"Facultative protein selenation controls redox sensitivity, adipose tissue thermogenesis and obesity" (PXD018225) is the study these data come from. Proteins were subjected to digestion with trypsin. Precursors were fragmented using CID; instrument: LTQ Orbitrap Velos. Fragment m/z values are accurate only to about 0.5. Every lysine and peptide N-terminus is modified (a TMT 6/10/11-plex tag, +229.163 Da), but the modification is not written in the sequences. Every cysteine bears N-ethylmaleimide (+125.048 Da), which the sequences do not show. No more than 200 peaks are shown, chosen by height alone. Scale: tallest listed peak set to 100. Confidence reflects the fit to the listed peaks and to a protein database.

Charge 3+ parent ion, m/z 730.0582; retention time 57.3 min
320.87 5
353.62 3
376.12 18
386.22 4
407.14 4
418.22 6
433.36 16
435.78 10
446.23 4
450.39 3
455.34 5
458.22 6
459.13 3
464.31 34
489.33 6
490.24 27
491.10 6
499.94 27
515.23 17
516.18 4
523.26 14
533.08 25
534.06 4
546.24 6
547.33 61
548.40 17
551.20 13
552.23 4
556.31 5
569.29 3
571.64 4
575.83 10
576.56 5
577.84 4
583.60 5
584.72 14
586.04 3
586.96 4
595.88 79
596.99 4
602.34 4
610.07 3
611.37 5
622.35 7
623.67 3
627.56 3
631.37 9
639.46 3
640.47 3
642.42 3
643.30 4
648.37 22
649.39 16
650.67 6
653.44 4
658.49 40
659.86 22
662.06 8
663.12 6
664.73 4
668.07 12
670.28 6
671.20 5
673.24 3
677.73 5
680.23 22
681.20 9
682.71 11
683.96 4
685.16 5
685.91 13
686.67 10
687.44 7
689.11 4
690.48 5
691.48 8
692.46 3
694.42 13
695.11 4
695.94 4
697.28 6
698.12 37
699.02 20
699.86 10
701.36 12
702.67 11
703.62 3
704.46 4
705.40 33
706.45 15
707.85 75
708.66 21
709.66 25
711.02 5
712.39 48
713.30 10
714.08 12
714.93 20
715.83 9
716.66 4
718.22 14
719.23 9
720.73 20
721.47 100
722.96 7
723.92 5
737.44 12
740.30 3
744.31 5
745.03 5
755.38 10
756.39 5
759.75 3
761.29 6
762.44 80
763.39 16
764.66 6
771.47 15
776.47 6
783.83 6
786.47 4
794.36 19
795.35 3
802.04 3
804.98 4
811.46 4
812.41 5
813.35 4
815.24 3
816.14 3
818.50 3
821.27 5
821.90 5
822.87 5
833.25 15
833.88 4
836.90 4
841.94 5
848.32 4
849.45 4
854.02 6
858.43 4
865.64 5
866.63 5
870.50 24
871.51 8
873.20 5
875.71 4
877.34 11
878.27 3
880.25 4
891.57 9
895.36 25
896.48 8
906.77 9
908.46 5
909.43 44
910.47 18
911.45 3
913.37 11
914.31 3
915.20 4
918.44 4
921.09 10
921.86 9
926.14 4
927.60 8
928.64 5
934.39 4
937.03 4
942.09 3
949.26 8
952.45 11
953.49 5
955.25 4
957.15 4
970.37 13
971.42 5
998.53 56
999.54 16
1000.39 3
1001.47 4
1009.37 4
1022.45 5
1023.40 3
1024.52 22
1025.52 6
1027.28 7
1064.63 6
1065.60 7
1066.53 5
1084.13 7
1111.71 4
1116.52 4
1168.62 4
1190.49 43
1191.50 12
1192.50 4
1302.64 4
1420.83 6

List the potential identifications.
  NVGTGLVGAPACGDVM(ox)K	near certain

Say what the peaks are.
376.12: y1, 464.31: b8 2+, 499.94: b9 2+, 523.26: y2, 547.33: y7 2+, 595.88: y8 2+, 622.35: y3, 631.37: y9 2+, 658.49: b5, 659.86: y10 2+, 698.12: b12 2+, 737.44: y4, 771.47: b6, 794.36: y5, 795.35: y5 13C, 870.50: b7, 871.51: b7 13C, 927.60: b8, 928.64: b8 13C, 998.53: b9, 999.54: b9 13C, 1022.45: y6, 1023.40: y6 13C, 1190.49: y8, 1191.50: y8 13C

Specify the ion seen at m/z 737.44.
Peak at m/z 737.44, assigned y4: the last 4 residues (DVMK), charge 1+.